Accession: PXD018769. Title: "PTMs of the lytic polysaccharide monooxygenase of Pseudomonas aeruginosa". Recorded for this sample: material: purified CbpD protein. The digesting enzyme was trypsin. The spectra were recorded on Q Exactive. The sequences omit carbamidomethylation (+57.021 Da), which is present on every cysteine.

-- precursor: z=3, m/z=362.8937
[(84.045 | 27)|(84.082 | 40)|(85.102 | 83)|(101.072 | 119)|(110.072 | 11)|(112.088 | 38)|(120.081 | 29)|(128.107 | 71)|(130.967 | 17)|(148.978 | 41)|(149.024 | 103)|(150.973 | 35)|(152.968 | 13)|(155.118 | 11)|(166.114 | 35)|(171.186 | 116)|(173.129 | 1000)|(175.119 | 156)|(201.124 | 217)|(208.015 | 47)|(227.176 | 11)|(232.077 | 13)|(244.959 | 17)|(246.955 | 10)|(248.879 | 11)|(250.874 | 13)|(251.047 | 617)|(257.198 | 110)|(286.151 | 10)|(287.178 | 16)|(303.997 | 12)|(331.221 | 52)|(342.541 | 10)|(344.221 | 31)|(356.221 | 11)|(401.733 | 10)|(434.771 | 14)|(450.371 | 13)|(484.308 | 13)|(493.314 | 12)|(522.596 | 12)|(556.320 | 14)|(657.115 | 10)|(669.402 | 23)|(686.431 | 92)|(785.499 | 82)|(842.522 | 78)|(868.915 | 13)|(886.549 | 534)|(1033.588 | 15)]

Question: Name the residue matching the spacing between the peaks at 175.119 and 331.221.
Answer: The two peaks differ by 156.102; this matches arginine (R), residue mass 156.101.

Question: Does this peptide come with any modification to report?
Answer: No reportable modification.

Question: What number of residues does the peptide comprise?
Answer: The peptide has 9 residues.

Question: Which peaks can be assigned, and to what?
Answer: 175.12 -> y1 | 331.22 -> y2 | 166.11 -> y2++ | 287.18 -> y4++ | 686.43 -> y5 | 785.50 -> y6 | 886.55 -> y7 | 493.31 -> y8++ | 201.12 -> b2 | 556.32 -> y4-NH3 | 669.40 -> y5-NH3 | 434.77 -> y7-H2O++ | 484.31 -> y8-H2O++ | 173.13 -> a2 | 227.18 -> int. LI | 286.15 -> int. ER | 356.22 -> int. LIE | 84.05 -> Imm-E-H2O | 112.09 -> Imm-R-NH3

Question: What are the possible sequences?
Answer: TVTVLIERR
Confidence: 0.99

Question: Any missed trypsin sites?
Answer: Uncut after R8; total 1.

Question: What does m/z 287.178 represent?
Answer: m/z 287.178: y4++, the last 4 residues (IERR), charge 2+.

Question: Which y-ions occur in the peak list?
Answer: y1, y2, y4, y5, y6, y7 and y8.